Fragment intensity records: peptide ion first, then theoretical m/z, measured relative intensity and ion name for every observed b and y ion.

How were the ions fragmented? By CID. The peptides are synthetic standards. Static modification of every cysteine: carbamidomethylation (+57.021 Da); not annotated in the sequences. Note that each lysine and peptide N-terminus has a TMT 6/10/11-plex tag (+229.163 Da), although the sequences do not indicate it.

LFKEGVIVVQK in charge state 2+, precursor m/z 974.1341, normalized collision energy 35
    343.254/3 = b1
    376.276/31 = y1
    457.815/6 = y6++
    490.323/9 = b2
    504.334/20 = y2
    550.847/6 = y8++
    566.860/6 = b6++
    603.403/29 = y3
    623.402/9 = b7++
    672.936/14 = b8++
    702.471/17 = y4
    722.471/11 = b9++
    729.476/9 = y9++
    786.500/20 = b10++
    803.011/14 = y10++
    815.555/100 = y5
    847.581/17 = b3
    914.624/14 = y6
    1100.688/9 = y8
    1132.713/11 = b6
    1245.797/26 = b7
    1344.865/17 = b8
    1443.934/20 = b9
    1571.993/11 = b10
    1605.014/6 = y10

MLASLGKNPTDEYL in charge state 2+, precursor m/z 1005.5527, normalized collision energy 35
    361.211/4 = b1
    474.295/9 = b2
    545.332/12 = b3
    580.367/5 = b7++
    604.822/3 = y8++
    632.364/8 = b4
    633.332/5 = y9++
    637.389/14 = b8++
    640.282/5 = y5
    685.915/2 = b9++
    689.874/1 = y10++
    733.390/3 = y11++
    736.439/7 = b10++
    737.335/7 = y6
    745.448/12 = b5
    768.909/3 = y12++
    793.952/100 = b11++
    802.469/5 = b6
    825.451/2 = y13++
    851.378/5 = y7
    858.474/39 = b12++
    940.005/60 = b13++
    1159.727/6 = b7
    1208.636/4 = y8
    1265.657/12 = y9
    1273.770/12 = b8
    1370.823/1 = b9
    1378.742/4 = y10
    1465.774/7 = y11
    1471.871/2 = b10
    1536.811/5 = y12
    1649.895/3 = y13

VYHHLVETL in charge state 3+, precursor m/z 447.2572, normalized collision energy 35
    132.102/4 = y1
    233.150/9 = y2
    356.205/1 = y6++
    362.192/3 = y3
    383.714/5 = b4++
    440.256/3 = b5++
    489.790/20 = b6++
    554.311/36 = b7++
    574.345/1 = y5
    604.835/100 = b8++
    629.361/2 = b3

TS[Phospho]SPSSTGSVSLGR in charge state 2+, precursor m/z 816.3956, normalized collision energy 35
    331.218/10 = b1
    338.193/1 = y7++
    345.224/4 = y3
    388.717/1 = y8++
    432.257/6 = y4
    475.749/5 = y10++
    498.216/8 = b2
    524.275/2 = y11++
    531.325/4 = y5
    567.791/3 = y12++
    585.248/6 = b3
    618.357/4 = y6
    651.290/3 = y13++
    675.378/11 = y7
    682.301/6 = b4
    769.333/17 = b5
    776.426/100 = y8
    856.365/2 = b6
    863.458/6 = y9
    950.490/7 = y10
    957.413/3 = b7
    1014.434/4 = b8
    1047.543/44 = y11
    1101.466/2 = b9
    1134.575/48 = y12
    1200.535/2 = b10
    1287.567/2 = b11
    1301.573/3 = y13
    1457.672/7 = b13

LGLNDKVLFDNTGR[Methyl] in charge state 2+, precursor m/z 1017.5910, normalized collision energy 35
    343.254/8 = b1
    347.204/1 = y3
    400.276/10 = b2
    461.247/70 = y4
    513.360/10 = b3
    576.274/10 = y5
    599.882/52 = b7++
    627.403/12 = b4
    646.880/90 = y9++
    656.424/13 = b8++
    704.393/3 = y10++
    723.342/12 = y6
    729.958/5 = b9++
    742.430/100 = b5
    761.415/8 = y11++
    787.471/49 = b10++
    817.957/2 = y12++
    836.426/23 = y7
    844.493/10 = b11++
    846.468/33 = y13++
    895.017/13 = b12++
    923.527/14 = b13++
    935.495/13 = y8
    1099.688/18 = b6
    1198.756/19 = b7
    1292.752/74 = y9
    1311.840/15 = b8
    1407.779/6 = y10
    1458.908/11 = b9
    1521.822/7 = y11
    1573.935/75 = b10
    1634.906/2 = y12
    1687.978/2 = b11
    1691.928/13 = y13
    1789.026/2 = b12
    1846.047/4 = b13

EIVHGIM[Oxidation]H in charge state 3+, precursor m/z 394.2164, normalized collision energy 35
    156.077/24 = y1
    303.112/3 = y2
    305.642/44 = y5++
    354.716/2 = b4++
    355.176/61 = y6++
    359.213/6 = b1
    383.226/18 = b5++
    411.718/4 = y7++
    416.196/3 = y3
    439.768/19 = b6++
    472.297/25 = b2
    473.218/53 = y4
    513.286/100 = b7++
    571.365/67 = b3
    610.277/10 = y5
    708.424/3 = b4
    709.345/1 = y6

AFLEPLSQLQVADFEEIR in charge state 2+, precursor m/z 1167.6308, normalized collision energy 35
    417.246/2 = y3
    448.276/16 = b2
    546.288/2 = y4
    561.360/20 = b3
    690.402/55 = b4
    693.357/42 = y5
    787.455/4 = b5
    808.384/8 = y6
    822.933/2 = y14++
    879.421/14 = y7
    900.539/9 = b6
    978.489/10 = y8
    987.571/6 = b7
    1106.548/11 = y9
    1115.630/9 = b8
    1219.632/11 = y10
    1228.714/11 = b9
    1347.690/7 = y11
    1356.772/12 = b10
    1434.722/20 = y12
    1455.841/10 = b11
    1526.878/6 = b12
    1547.806/3 = y13
    1641.905/25 = b13
    1644.859/100 = y14
    1773.902/17 = y15
    1788.973/1 = b14
    1886.986/10 = y16
    1918.016/3 = b15

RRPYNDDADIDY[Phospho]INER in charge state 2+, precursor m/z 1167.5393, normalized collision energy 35
    386.271/1 = b1
    531.289/2 = y4
    542.372/5 = b2
    666.828/1 = b9++
    774.318/41 = y5
    780.884/2 = b11++
    802.489/1 = b4
    889.345/2 = y6
    916.531/12 = b5
    974.907/2 = y15++
    1002.429/39 = y7
    1015.962/4 = b14++
    1031.558/100 = b6
    1080.484/8 = b15++
    1146.585/38 = b7
    1188.493/36 = y9
    1217.622/4 = b8
    1303.520/39 = y10
    1332.649/42 = b9
    1418.547/2 = y11
    1445.733/3 = b10
    1560.760/42 = b11
    1695.653/4 = y13
    1792.706/2 = y14

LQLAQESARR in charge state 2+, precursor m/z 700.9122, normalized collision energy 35
    331.220/1 = y2
    343.254/8 = b1
    471.313/10 = b2
    489.289/18 = y4
    529.789/7 = y9++
    584.397/14 = b3
    613.856/37 = b9++
    618.332/4 = y5
    655.434/10 = b4
    746.390/3 = y6
    783.493/6 = b5
    817.427/6 = y7
    912.535/27 = b6
    930.512/6 = y8
    999.567/4 = b7
    1058.570/5 = y9
    1070.604/5 = b8
    1226.705/100 = b9

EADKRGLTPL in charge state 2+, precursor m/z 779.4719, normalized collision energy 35
    229.155/2 = y2
    328.708/2 = y6++
    359.213/4 = b1
    430.250/4 = b2
    443.286/3 = y4
    500.308/1 = y5
    507.337/100 = y7++
    529.822/10 = b5++
    545.277/57 = b3
    558.332/4 = b6++
    564.851/3 = y8++
    600.369/25 = y9++
    614.874/15 = b7++
    656.409/40 = y6
    665.398/28 = b8++
    713.925/27 = b9++
    902.535/2 = b4
    1013.667/56 = y7
    1058.636/1 = b5
    1128.694/2 = y8
    1199.731/5 = y9
    1228.741/2 = b7
    1329.789/4 = b8

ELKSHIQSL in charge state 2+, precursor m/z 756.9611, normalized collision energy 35
    359.213/7 = b1
    458.797/3 = b4++
    460.277/1 = y4
    472.297/10 = b2
    527.326/69 = b5++
    577.858/5 = y8++
    583.869/38 = b6++
    597.336/2 = y5
    647.898/100 = b7++
    684.367/6 = y6
    691.414/38 = b8++
    829.555/10 = b3
    916.587/4 = b4
    1041.625/4 = y7
    1053.646/6 = b5
    1154.709/6 = y8
    1166.730/6 = b6

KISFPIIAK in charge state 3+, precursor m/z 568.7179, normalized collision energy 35
    280.702/5 = y3++
    294.218/6 = b1++
    337.244/8 = y4++
    350.760/9 = b2++
    376.276/18 = y1
    385.771/12 = y5++
    394.276/43 = b3++
    447.313/43 = y2
    459.305/16 = y6++
    467.810/100 = b4++
    502.821/3 = y7++
    516.336/30 = b5++
    559.363/19 = y8++
    560.397/49 = y3
    572.878/14 = b6++
    587.428/3 = b1
    629.420/26 = b7++
    664.939/13 = b8++
    673.481/15 = y4
    700.512/2 = b2
    770.534/58 = y5
    787.544/7 = b3
    917.602/8 = y6
    934.613/14 = b4
    1004.634/3 = y7
    1117.718/2 = y8
    1144.749/2 = b6